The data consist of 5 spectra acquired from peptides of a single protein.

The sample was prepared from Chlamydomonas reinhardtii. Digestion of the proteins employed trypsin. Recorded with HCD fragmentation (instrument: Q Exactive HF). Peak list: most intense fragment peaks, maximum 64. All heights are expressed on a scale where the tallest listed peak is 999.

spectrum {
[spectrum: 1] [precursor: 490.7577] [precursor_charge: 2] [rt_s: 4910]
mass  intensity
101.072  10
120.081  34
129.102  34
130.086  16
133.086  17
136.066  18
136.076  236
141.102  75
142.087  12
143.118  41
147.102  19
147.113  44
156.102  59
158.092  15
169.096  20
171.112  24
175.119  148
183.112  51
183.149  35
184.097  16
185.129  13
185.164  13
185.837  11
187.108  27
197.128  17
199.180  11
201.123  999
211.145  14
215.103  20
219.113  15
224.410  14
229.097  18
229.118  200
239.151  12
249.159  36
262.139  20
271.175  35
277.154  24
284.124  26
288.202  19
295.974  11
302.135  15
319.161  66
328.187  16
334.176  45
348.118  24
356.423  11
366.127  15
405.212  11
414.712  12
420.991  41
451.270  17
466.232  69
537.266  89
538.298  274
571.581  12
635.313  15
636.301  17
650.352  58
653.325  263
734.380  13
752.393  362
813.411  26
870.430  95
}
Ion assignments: 175.12 [y1]; 288.20 [y2]; 451.27 [y3]; 538.30 [y4]; 653.33 [y5]; 752.39 [y6]; 229.12 [b2]; 328.19 [b3]; 158.09 [y1-NH3]; 271.18 [y2-NH3]; 635.31 [y5-H2O]; 636.30 [y5-NH3]; 734.38 [y6-H2O]; 201.12 [a2]; 187.11 [int(VD-CO)]; 215.10 [int(VD)]; 249.16 [int(YL-CO)]; 277.15 [int(YL)]; 284.12 [int(VDS-H2O)]; 302.14 [int(VDS)]; 348.12 [int(DSY-H2O)]; 366.13 [int(DSY)]; 136.08 [Imm-Y]
Hits:
1. DIVDSYLR	0.99

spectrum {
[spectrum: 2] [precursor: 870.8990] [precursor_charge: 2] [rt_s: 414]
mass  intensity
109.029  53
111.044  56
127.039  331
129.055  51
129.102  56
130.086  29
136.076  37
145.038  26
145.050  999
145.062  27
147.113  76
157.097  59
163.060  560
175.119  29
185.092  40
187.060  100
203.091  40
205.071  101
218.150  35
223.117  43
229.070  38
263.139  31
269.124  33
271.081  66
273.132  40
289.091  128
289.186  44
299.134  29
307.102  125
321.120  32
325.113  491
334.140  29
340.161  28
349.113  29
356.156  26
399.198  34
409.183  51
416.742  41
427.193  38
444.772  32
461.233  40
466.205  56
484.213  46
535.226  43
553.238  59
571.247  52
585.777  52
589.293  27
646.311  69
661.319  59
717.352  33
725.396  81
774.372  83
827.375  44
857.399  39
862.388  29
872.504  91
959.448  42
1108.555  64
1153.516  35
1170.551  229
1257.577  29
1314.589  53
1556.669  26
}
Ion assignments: 147.11 [y1]; 218.15 [y2]; 289.19 [y3]; 461.23 [y5]; 589.29 [y7]; 646.31 [y8]; 717.35 [y9]; 774.37 [y10]; 959.45 [y13]; 1170.55 [y15]; 585.78 [y15²⁺]; 1257.58 [y16]; 1314.59 [y17]; 827.38 [y22²⁺]; 185.09 [b2]; 299.13 [b4]; 356.16 [b5]; 427.19 [b6]; 484.21 [b7]; 571.25 [b8]; 129.10 [y1-H2O]; 130.09 [y1-NH3]; 1153.52 [y15-NH3]; 409.18 [b6-H2O]; 466.21 [b7-H2O]; 553.24 [b8-H2O]; 157.10 [a2]; 399.20 [a6]; 862.39 [prec-NH3²⁺]; 269.12 [int(PNG)]; 340.16 [int(PGGGA)]
Hits:
1. SPGGGAGSPNGGAGAGGAGDAAK	0.99

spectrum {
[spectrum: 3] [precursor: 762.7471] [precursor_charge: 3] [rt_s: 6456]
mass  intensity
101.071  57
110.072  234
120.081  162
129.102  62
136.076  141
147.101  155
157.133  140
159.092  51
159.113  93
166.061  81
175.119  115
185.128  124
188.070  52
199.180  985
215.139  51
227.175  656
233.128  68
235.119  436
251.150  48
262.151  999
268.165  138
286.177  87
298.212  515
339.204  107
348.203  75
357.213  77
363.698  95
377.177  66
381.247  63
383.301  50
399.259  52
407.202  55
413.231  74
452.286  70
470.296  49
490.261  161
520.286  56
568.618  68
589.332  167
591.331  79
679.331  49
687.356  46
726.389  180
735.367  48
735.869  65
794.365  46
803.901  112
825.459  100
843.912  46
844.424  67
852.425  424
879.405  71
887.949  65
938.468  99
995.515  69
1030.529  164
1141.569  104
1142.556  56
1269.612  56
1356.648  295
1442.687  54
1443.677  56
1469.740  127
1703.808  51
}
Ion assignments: 175.12 [y1]; 262.15 [y2]; 377.18 [y3]; 490.26 [y4]; 589.33 [y5]; 726.39 [y6]; 363.70 [y6²⁺]; 825.46 [y7]; 413.23 [y7²⁺]; 1141.57 [y10]; 1269.61 [y11]; 1356.65 [y12]; 1469.74 [y13]; 735.37 [y13²⁺]; 803.90 [y14²⁺]; 852.43 [y15²⁺]; 887.95 [y16²⁺]; 938.47 [y17²⁺]; 1030.53 [y19²⁺]; 687.36 [y19³⁺]; 227.18 [b2]; 298.21 [b3]; 843.91 [y15-NH3²⁺]; 199.18 [a2]; 157.13 [int(IA-CO)]; 185.13 [int(IA)]; 215.14 [int(IT)]; 235.12 [int(PH)]; 251.15 [int(HI)]; 268.17 [int(AIT-H2O)]; 286.18 [int(AIT)]; 348.20 [int(PHI)]; 357.21 [int(AITA)]; 399.26 [int(IAIT)]; 407.20 [int(TAPH)]; 101.07 [Imm-Q]; 110.07 [Imm-H]; 735.87 [y13²⁺ iso1]
Hits:
1. LIAITAPHISQSNDVHVLDSR	0.99

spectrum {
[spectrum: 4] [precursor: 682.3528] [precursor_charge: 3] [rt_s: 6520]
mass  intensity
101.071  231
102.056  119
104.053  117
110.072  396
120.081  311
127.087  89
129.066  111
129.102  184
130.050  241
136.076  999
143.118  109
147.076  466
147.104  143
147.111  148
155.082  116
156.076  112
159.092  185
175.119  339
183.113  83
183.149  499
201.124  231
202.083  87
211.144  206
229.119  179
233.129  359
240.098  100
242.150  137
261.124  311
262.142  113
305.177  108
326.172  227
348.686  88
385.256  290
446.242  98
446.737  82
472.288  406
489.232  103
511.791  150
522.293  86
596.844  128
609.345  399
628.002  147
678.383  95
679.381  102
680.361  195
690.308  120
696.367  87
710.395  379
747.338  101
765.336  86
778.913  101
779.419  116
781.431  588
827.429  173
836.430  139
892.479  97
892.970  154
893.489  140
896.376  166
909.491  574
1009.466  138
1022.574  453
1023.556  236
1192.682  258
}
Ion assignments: 175.12 [y1]; 385.26 [y3]; 472.29 [y4]; 609.35 [y5]; 305.18 [y5²⁺]; 710.40 [y6]; 781.43 [y7]; 909.49 [y8]; 1022.57 [y9]; 511.79 [y9²⁺]; 1192.68 [y11]; 596.84 [y11²⁺]; 678.38 [y12²⁺]; 778.91 [y14²⁺]; 836.43 [y15²⁺]; 892.97 [y16²⁺]; 628.00 [y17³⁺]; 261.12 [b2]; 489.23 [b4]; 690.31 [b6]; 446.24 [y8-H2O²⁺]; 446.74 [y8-NH3²⁺]; 827.43 [y15-H2O²⁺]; 233.13 [a2]; 183.15 [int(PL-CO)]; 201.12 [int(LD-CO)]; 202.08 [int(SN)]; 211.14 [int(PL)]; 229.12 [int(LD)]; 242.15 [int(IQ)]; 326.17 [int(PLD)]; 101.07 [Imm-Q]; 110.07 [Imm-H]; 136.08 [Imm-Y]; 779.42 [y14²⁺ iso1]
Hits:
1. YPLDSNYGIIQATHSPLR	0.99

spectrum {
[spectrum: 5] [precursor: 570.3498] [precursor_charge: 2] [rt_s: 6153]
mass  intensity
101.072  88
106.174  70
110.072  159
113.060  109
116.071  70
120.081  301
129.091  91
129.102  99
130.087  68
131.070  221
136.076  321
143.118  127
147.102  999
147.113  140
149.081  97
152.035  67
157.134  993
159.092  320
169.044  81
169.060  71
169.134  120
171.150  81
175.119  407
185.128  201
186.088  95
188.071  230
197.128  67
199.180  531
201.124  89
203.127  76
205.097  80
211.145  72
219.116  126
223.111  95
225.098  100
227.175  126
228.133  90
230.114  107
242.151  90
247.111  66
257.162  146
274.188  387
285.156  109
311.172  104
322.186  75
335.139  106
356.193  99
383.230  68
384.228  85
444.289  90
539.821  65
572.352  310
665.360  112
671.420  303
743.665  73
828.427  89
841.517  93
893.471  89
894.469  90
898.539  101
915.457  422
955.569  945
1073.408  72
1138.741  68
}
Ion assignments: 175.12 [y1]; 274.19 [y2]; 444.29 [y4]; 572.35 [y5]; 671.42 [y6]; 841.52 [y8]; 898.54 [y9]; 955.57 [y10]; 185.13 [b2]; 242.15 [b3]; 356.19 [b5]; 257.16 [y2-NH3]; 157.13 [a2]; 228.13 [int(LGG)]; 285.16 [int(LGGG)]; 101.07 [Imm-Q]
Hits:
1. ALGGGLVQAVVR	0.99

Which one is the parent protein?
Uncharacterized protein (CHLRE_08g367250v5, A0A2K3DGY1).